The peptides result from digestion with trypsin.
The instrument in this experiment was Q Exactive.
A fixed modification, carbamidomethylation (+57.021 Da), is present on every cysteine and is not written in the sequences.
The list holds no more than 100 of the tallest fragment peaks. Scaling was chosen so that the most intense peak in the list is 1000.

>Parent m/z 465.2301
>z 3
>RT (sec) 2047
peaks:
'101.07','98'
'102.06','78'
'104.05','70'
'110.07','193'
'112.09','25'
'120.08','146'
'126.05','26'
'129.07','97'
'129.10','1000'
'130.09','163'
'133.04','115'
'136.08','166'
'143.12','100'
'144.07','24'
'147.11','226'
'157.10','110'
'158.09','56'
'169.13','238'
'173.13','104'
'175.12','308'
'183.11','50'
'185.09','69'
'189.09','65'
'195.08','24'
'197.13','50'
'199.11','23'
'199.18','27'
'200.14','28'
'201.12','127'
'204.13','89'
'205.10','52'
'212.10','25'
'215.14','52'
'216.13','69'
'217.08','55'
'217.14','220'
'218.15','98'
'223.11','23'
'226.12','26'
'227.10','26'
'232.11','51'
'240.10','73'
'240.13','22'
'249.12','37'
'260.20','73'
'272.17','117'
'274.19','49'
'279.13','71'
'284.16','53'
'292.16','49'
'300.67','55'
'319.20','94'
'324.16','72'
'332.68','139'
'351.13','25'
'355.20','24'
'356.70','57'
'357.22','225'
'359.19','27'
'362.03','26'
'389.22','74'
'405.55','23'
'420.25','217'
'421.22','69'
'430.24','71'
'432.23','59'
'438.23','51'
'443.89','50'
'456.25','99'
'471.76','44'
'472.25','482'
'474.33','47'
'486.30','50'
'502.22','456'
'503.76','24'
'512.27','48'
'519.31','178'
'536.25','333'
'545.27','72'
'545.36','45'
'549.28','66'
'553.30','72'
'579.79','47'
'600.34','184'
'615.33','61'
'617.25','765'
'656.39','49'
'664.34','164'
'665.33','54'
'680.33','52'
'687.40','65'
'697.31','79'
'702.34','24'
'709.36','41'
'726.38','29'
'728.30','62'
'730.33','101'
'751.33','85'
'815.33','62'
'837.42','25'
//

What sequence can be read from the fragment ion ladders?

The precursor is at m/z 465.2301, its charge is 3+, and its neutral mass is 1392.668 Da.

Beginning at water plus a proton (19.018), read the y ions from the C-terminus:
y1 175.12: +156.10 = R
y2 274.19: +99.07 = V
y3 421.22: +147.03 = M(+15.99)
y4 536.25: +115.03 = D
y5 664.34: +128.09 = K
From the last y ion to the intact peptide (MH+): 729.34 = a gap (residues unknown)

For the b series, read from the N-terminus and start from a proton (1.007):
b2 217.08: +216.07 = a gap that fits D + T, or E + S (order open)
b4 502.22: +285.14 = a gap that fits E + R, or V + W (order open)
b5 617.25: +115.03 = D
b6 730.33: +113.08 = L/I

The steps fix [216.07 Da][285.14 Da]DLKDM[Oxidation]VR, where a mass stands for residues that they leave open. Leu and Ile weigh the same, so both are written L.

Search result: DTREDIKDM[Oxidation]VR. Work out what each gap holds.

Gap 216.07 -> DT (216.075)
Gap 285.14 -> RE (285.144)
The peptide's calculated mass is 1392.667 Da.

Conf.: almost certain
Peaks accounted for: 102.06 is Imm-E; 104.05 is Imm-M; 112.09 is Imm-R-NH3; 158.09 is y1-NH3; 175.12 is y1; 189.09 is a2; 217.08 is b2; 274.19 is y2; 300.67 is y5-CH4SO^2; 324.16 is y5-NH3^2; 332.68 is y5^2; 357.22 is y3-CH4SO; 389.22 is y6^2; 421.22 is y3; 443.89 is precursor-CH4SO^3; 472.25 is y4-CH4SO; 502.22 is b4; 536.25 is y4; 600.34 is y5-CH4SO; 617.25 is b5; 664.34 is y5; 702.34 is a6; 730.33 is b6